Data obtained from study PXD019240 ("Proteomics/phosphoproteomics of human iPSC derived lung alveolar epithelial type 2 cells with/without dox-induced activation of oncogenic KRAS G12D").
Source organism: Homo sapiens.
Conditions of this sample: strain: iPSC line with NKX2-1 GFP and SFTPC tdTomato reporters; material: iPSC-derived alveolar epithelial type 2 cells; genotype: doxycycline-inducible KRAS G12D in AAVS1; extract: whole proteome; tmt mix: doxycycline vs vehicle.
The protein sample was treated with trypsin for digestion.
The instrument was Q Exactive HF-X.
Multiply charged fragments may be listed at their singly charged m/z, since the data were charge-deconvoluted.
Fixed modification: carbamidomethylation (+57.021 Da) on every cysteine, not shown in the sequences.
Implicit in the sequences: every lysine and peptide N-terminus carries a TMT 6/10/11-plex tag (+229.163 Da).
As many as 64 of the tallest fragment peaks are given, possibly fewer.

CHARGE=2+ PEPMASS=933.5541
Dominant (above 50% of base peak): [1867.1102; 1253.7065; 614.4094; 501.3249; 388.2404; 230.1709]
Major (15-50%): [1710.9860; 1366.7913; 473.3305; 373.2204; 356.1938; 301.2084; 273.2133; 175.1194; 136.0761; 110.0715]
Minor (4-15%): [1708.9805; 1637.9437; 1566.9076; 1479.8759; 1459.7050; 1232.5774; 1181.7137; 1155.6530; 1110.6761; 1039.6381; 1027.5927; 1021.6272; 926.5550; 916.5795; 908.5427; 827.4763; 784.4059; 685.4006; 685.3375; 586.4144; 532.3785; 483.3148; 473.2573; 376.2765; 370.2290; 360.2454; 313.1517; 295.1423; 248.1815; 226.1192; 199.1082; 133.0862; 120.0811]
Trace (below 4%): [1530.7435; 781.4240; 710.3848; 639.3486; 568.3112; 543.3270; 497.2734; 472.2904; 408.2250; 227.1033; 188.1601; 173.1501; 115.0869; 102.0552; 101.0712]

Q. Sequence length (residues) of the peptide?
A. 17 residues in total.

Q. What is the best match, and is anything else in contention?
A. ASLLPQSLAAAAAVPTR, 0.99

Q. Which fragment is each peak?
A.
  175.12 y1
  373.22 y3
  472.29 y4
  543.33 y5
  685.40 y7
  827.48 y9
  1027.59 y11
  1155.65 y12
  301.21 b1
  388.24 b2
  501.32 b3
  614.41 b4
  926.56 b7
  1039.64 b8
  1110.68 b9
  1181.71 b10
  356.19 y3-17
  370.23 b2-18
  483.31 b3-18
  908.54 b7-18
  1021.63 b8-18
  273.21 a1
  360.25 a2
  473.33 a3
  586.41 a4
  199.11 int(PT)
  226.12 int(PQ)
  295.14 int(PQS-18)
  313.15 int(PQS)
  497.27 int(PQSLA)
  568.31 int(PQSLAA)
  101.07 immonium Q
  230.17 whole tag

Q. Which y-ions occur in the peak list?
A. y1, y3, y4, y5, y7, y9, y11 and y12.

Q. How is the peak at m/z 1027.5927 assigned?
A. The identity of the m/z 1027.5927 peak is y11: the last 11 residues (SLAAAAAVPTR), charge 1+.

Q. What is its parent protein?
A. G-rich sequence factor 1 (GRSF1, Q12849), residues 99 to 115.